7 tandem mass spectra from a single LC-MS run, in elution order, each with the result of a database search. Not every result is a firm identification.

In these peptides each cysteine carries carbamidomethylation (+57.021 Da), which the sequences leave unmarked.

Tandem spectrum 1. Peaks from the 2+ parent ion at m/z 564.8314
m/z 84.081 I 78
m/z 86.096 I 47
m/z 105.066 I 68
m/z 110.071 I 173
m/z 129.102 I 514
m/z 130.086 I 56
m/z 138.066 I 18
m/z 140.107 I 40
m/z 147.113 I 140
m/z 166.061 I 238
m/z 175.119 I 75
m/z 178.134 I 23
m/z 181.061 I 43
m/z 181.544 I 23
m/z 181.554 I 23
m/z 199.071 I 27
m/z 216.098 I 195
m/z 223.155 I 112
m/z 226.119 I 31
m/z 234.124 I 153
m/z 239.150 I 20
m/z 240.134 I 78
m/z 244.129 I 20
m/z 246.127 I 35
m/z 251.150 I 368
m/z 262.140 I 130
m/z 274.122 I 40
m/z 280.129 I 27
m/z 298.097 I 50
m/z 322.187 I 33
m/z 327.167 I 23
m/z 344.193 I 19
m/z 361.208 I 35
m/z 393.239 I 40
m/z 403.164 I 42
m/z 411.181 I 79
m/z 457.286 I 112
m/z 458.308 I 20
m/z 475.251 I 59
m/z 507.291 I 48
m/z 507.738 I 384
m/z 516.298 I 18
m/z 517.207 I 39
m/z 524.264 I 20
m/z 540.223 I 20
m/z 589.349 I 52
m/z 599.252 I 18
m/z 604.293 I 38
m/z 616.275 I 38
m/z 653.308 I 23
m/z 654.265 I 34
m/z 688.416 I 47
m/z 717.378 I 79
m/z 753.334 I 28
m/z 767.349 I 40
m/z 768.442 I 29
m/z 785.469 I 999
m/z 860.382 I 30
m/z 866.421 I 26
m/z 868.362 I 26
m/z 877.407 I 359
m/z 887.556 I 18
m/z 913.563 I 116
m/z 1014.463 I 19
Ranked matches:
- SQKPVMVK(+56.03)R (90%)
Assignments: imm(K-17) = 84.08 | y1 = 175.12 | b2-17 = 199.07 | b2 = 216.10 | b3-17 = 327.17 | b3 = 344.19 | y6^2 = 393.24 | y7^2 = 457.29 | y3 = 458.31 | y4 = 589.35 | y5 = 688.42 | y6-17 = 768.44 | y6 = 785.47 | y7 = 913.56

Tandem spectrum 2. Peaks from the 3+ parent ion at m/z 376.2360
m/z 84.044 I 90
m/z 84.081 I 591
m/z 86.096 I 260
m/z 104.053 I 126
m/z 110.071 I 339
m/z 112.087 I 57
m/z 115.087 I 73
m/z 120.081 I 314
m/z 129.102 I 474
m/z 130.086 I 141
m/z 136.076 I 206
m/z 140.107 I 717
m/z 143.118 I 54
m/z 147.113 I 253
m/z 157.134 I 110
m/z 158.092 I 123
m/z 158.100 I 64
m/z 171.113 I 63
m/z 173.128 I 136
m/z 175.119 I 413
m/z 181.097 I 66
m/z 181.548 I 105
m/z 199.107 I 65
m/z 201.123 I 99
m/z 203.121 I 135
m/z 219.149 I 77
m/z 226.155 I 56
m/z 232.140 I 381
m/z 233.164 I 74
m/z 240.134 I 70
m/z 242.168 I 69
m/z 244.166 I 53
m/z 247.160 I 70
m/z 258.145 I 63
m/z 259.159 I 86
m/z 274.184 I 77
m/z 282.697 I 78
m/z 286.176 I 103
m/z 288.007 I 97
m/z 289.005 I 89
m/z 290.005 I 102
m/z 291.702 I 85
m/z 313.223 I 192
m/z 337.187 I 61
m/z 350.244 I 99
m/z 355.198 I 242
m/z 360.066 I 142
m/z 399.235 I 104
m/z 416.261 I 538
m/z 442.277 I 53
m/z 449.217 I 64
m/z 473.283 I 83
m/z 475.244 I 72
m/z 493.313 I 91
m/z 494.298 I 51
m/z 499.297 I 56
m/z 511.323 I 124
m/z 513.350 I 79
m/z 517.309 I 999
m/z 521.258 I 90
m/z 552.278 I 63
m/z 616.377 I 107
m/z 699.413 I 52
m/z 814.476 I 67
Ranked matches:
- KK(+56.03)PTVTK(+56.03)GR (85%)
Assignments: imm(K-17) = 84.08 | imm(R-17) = 112.09 | y1-17 = 158.09 | y1 = 175.12 | y2 = 232.14 | b4-18^2 = 247.16 | y4^2 = 259.16 | b2 = 313.22 | y3-17 = 399.24 | y3 = 416.26 | b4-18 = 493.31 | b4-17 = 494.30 | y4-18 = 499.30 | b4 = 511.32 | y4 = 517.31 | y5 = 616.38 | y6-18 = 699.41 | y7 = 814.48

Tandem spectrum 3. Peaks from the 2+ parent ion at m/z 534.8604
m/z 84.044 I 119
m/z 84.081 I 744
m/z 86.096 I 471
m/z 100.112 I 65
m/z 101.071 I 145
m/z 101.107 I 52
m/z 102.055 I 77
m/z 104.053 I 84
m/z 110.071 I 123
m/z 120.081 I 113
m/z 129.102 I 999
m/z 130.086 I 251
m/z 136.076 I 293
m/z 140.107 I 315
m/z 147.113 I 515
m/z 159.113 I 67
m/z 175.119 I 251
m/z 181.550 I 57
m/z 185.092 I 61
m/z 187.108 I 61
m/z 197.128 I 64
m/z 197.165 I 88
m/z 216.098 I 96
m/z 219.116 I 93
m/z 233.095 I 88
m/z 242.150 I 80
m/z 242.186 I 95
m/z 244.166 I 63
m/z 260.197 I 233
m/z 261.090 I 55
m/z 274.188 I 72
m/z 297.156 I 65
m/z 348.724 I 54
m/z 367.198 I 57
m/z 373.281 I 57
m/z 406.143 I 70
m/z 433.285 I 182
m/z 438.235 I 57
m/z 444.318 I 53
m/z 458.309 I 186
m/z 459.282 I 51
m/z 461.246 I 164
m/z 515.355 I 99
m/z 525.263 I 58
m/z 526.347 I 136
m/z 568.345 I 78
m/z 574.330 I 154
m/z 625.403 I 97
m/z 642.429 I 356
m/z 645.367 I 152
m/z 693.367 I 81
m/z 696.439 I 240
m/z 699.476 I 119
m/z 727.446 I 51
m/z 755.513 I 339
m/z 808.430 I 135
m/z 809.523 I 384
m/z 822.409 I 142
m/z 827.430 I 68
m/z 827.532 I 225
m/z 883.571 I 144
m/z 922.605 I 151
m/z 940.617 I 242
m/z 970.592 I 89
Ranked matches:
- KLQK(+56.03)AALLK (90%)
Assignments: imm(Q-17) = 84.04 | imm(K-17) = 84.08 | imm(L/I) = 86.10 | imm(Q) = 101.07 | a1 = 101.11 | y1-18 = 129.10 | y1-17 = 130.09 | y1 = 147.11 | b2 = 242.19 | y2 = 260.20 | b6^2 = 348.72 | y3 = 373.28 | y4 = 444.32 | y5 = 515.36 | precursor-17^2 = 526.35 | b5 = 625.40 | b6 = 696.44 | y6 = 699.48 | b7 = 809.52 | y7 = 827.53 | b8 = 922.61 | y8 = 940.62

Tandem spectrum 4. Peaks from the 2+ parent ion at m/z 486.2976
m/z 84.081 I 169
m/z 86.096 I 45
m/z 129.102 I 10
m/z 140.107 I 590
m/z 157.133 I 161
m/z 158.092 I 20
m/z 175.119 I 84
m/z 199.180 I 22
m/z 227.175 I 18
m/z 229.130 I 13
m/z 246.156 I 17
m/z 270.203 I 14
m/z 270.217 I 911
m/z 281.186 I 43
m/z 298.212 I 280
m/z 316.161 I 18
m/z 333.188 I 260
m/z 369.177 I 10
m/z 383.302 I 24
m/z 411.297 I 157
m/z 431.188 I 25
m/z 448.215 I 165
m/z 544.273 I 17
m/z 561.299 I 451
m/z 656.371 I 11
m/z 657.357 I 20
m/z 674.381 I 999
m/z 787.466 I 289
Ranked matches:
- K(+56.03)LILDSAR (75%)
- (+56.03)-KLILDSAR (15%)
Same sequence; the site is what is uncertain.
Assignments (best match): imm(L/I) = 86.10 | a1 = 157.13 | y1-17 = 158.09 | y1 = 175.12 | internal LI-28 = 199.18 | internal LI = 227.18 | y2-17 = 229.13 | y2 = 246.16 | a2 = 270.22 | b2-17 = 281.19 | b2 = 298.21 | y3-17 = 316.16 | y3 = 333.19 | a3 = 383.30 | b3 = 411.30 | y4-17 = 431.19 | y4 = 448.22 | y5-17 = 544.27 | y5 = 561.30 | y6-18 = 656.37 | y6-17 = 657.36 | y6 = 674.38 | y7 = 787.47

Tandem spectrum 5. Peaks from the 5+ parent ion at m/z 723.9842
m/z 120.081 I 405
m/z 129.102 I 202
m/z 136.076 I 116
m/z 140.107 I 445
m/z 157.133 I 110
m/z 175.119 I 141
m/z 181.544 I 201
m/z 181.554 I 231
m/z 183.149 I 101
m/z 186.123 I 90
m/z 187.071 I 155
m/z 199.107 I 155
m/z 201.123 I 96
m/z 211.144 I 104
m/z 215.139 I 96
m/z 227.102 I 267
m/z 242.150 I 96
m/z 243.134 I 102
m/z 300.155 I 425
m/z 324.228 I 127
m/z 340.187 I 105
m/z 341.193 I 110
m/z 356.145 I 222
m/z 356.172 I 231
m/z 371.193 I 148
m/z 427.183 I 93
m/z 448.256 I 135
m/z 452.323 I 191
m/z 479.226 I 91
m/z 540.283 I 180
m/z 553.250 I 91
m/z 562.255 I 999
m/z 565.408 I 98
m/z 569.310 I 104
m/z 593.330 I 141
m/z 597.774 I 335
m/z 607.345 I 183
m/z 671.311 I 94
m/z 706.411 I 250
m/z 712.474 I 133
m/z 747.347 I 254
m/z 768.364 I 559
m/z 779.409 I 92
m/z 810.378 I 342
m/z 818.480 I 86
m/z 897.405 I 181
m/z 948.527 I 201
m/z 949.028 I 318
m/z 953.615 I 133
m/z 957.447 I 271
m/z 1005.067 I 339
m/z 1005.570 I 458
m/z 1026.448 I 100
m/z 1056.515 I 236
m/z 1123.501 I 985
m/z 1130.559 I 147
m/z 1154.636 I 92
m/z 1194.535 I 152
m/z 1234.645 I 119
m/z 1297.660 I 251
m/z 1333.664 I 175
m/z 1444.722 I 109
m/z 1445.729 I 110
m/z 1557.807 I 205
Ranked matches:
- AFHPDLEFVGK(+56.03)FLKPLLIGELAPEEPSQDHGK selected as M+1 (90%)
Assignments: imm(F) = 120.08 | y1-18 = 129.10 | internal PL-28 = 183.15 | y2-18 = 186.12 | internal GE = 187.07 | internal PE-28 = 199.11 | internal PL = 211.14 | internal LE-28 = 215.14 | internal PE = 227.10 | internal GK(+56.03) = 242.15 | internal LE = 243.13 | internal IGE = 300.16 | internal PLL = 324.23 | y3 = 341.19 | internal PEE = 356.15 | b3 = 356.17 | internal GELA = 371.19 | internal APEE = 427.18 | internal LKPL = 452.32 | b8^2 = 479.23 | y10-18^2 = 553.25 | y10^2 = 562.26 | y11^2 = 597.77 | y6 = 671.31 | y14^2 = 747.35 | y7 = 768.36 | b13^2 = 779.41 | b7 = 810.38 | y8 = 897.41 | b16^2 = 948.53 | b16^2 isotope = 949.03 | b8 = 957.45 | b17^2 = 1005.07 | b17^2 isotope = 1005.57 | y9 = 1026.45 | b9 = 1056.52 | y10 = 1123.50 | b20^2 = 1154.64 | y11 = 1194.54 | b11 = 1297.66 | b12 = 1444.72 | b12 isotope = 1445.73 | b13 = 1557.81

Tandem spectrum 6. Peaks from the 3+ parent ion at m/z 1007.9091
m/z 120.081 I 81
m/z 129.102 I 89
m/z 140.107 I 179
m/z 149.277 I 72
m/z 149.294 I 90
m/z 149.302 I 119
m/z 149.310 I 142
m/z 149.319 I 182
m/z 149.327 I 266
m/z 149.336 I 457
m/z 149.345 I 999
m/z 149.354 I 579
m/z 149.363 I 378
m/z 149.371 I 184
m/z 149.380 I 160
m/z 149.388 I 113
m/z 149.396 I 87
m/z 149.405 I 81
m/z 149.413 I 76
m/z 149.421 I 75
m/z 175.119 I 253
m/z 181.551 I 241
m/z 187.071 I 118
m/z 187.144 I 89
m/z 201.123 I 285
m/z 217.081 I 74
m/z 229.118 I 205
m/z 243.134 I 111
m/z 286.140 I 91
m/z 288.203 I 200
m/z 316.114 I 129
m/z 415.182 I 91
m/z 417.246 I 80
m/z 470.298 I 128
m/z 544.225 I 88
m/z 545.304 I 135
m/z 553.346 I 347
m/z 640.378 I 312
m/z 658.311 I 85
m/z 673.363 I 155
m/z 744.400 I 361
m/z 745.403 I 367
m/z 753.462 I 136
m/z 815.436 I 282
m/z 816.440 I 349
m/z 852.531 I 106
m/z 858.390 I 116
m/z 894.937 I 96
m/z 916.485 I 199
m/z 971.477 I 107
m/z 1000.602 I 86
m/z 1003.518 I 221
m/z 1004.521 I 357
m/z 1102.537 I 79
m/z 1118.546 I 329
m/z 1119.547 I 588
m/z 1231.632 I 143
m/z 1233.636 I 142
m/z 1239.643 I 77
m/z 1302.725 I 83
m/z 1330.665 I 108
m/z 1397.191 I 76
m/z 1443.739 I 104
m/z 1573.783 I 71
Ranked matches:
- KIEVPAQLK(+56.03)ELVSDLSSQFVISPPALR selected as M+1 (35%)
Assignments: imm(F) = 120.08 | y1 = 175.12 | y2 = 288.20 | b4 = 470.30 | y5 = 553.35 | y6 = 640.38 | y7 = 753.46 | y8 = 852.53

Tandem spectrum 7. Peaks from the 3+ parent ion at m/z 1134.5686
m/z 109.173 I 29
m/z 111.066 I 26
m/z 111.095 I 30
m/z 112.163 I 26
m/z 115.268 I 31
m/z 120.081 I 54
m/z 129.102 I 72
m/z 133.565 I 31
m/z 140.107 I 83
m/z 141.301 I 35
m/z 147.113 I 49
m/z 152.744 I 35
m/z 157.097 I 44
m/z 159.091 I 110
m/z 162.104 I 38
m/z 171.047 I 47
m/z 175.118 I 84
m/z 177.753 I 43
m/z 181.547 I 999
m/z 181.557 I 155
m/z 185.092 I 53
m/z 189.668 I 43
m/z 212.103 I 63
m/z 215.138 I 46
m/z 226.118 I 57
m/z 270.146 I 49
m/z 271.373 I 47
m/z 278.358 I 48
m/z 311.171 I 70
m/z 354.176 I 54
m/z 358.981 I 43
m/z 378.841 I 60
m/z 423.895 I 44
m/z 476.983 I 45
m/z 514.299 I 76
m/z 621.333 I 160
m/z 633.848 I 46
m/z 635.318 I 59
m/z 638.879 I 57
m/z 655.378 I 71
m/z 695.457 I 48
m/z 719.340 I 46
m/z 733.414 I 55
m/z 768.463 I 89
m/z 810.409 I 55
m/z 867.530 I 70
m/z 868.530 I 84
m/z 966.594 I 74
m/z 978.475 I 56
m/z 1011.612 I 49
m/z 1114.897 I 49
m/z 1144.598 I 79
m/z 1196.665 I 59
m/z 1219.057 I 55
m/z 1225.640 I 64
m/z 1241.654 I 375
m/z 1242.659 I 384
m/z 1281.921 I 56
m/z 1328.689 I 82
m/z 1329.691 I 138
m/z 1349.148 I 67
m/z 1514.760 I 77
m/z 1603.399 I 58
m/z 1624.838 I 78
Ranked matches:
- SGVAGGILLVVPNVMGMMCWSPPLDKMGNSVK(+56.03) selected as M+1 (20%)
- SGVAGGILLVVPNVMGMMCWSPPLDK(+56.03)MGNSVK selected as M+1 (15%)
Same sequence; the site is what is uncertain.
Assignments (best match): imm(W) = 159.09 | b3-18 = 226.12 | internal VPN = 311.17 | b5-18 = 354.18 | y11^2 = 621.33 | b8 = 655.38 | b9 = 768.46 | b10 = 867.53 | b10 isotope = 868.53 | b11 = 966.59 | y10 = 1144.60 | y11 = 1241.65 | y11 isotope = 1242.66 | y12 = 1328.69 | y12 isotope = 1329.69 | y13 = 1514.76

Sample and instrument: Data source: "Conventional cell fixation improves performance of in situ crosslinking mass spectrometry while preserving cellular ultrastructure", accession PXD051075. The study's record names Escherichia coli and Homo sapiens. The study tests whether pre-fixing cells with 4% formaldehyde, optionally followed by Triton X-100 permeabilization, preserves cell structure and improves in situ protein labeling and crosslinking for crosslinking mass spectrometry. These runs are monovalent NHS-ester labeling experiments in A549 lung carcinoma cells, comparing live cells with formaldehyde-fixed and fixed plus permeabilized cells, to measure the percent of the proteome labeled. Conditions of this sample: strain: A549; material: cells; treatment: no fixation; dose: 1 mM labeling reagent; time: 30 min labeling; medium: Ham's F-12K with 10% FBS. The enzyme used for digestion was trypsin. The peptide ions were fragmented by HCD; the mass spectrometer was Orbitrap Eclipse.